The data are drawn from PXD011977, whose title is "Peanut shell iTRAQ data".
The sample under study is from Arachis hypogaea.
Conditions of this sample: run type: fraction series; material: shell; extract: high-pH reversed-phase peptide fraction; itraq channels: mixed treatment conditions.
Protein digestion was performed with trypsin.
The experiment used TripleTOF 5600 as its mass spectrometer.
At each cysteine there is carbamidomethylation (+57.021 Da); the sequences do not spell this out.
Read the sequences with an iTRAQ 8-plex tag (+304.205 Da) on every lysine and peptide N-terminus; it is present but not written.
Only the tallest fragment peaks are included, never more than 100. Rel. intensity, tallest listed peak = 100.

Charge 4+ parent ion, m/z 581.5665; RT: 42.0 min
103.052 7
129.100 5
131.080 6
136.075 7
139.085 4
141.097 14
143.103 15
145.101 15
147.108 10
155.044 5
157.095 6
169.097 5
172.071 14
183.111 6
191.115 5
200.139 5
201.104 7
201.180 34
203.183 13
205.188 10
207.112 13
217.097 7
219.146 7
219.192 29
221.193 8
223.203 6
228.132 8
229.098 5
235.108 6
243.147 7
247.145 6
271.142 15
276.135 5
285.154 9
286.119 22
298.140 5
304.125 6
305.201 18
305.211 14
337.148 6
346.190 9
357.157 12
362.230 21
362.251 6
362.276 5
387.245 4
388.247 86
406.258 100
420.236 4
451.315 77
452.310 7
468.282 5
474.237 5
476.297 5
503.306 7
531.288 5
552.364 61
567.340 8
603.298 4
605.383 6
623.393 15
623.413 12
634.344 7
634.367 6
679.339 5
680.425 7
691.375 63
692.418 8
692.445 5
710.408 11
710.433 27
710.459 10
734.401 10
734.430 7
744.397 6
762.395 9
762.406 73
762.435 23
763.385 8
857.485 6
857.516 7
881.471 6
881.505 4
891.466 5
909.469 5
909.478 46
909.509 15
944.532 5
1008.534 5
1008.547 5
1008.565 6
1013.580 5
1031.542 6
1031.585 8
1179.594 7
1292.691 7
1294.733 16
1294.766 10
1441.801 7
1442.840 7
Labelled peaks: y1 +K at 451.315, y2 +T at 552.364, y3 +A at 623.413, y4 +S at 710.433, y5 +F at 857.516, y6 +S at 944.532, y7 +S at 1031.585, b1 +T at 406.258, b2 +P at 503.306, b3 +M at 634.344, b4 +G at 691.375, b5 +A at 762.406, b6 +F at 909.478, b7 +V at 1008.547, b9 +GN at 1179.594, b10 +L at 1292.691, y3-H2O at 605.383, y4-H2O at 692.418, b5-H2O at 744.397, b6-H2O at 891.466, internal GN at 172.071, internal NL-CO at 200.139, internal PM-CO at 201.104, internal SF-CO at 207.112, internal SF-H2O at 217.097, internal NL at 228.132, internal PM at 229.098, internal SF at 235.108, internal FV at 247.145, internal VGN at 271.142, internal GAF at 276.135, internal GNL at 285.154, internal PMG at 286.119, internal PMGA at 357.157, internal PMGAFV at 603.298, cleaved tag at 305.211
Interpretation: TPMGAFVGNLSSFSATK
Confidence in the match: 99%
Elemental formula: C90[13C]14H167N25[15N]2O30S
Calculated mass: 2322.2503 Da
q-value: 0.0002
Organism: Arachis hypogaea
Precursor neutral mass: 2322.237 Da
Stretches of unproven order: G8-N9